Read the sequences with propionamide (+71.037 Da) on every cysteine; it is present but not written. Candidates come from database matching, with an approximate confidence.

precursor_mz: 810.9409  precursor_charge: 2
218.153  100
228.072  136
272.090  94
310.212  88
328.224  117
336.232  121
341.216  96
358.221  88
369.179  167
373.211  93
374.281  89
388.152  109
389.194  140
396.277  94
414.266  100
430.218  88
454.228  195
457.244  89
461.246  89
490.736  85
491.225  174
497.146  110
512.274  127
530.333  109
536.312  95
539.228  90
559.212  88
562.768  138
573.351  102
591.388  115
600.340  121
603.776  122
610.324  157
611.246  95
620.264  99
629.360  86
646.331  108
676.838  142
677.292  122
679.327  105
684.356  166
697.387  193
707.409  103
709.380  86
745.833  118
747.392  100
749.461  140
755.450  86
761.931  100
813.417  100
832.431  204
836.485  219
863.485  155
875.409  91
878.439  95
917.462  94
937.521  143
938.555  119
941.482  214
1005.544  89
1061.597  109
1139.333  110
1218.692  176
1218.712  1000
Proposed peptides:
1) DSSLPALTSSALAFLK: highly likely, 90%
Modified residues: none | Molecular formula: C73H121N17O24 | Theoretical neutral mass: 1619.8770 Da | Precursor mass error: -6.0 ppm | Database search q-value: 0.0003 | Source protein: Zinc finger FYVE domain-containing protein 26 (ZFYVE26, Q68DK2) | Species: Homo sapiens | Order not fixed by the main ion series: D1-L4, P5-L7, S10-A11, L12-K16
Ion assignments: b3-H2O 272.090; int(ALTS) 373.211; y5 591.388; b7 684.356; y7 749.461; y8 836.485; y9 937.521; y12 1218.712

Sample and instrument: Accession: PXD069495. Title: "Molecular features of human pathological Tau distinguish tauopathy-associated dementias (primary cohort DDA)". This one is from Homo sapiens. Recorded for this sample: material: cerebral cortex; clinical group: chronic traumatic encephalopathy; extract: sarkosyl-insoluble fraction. The protease here was trypsin. The experiment used timsTOF Pro as its mass spectrometer.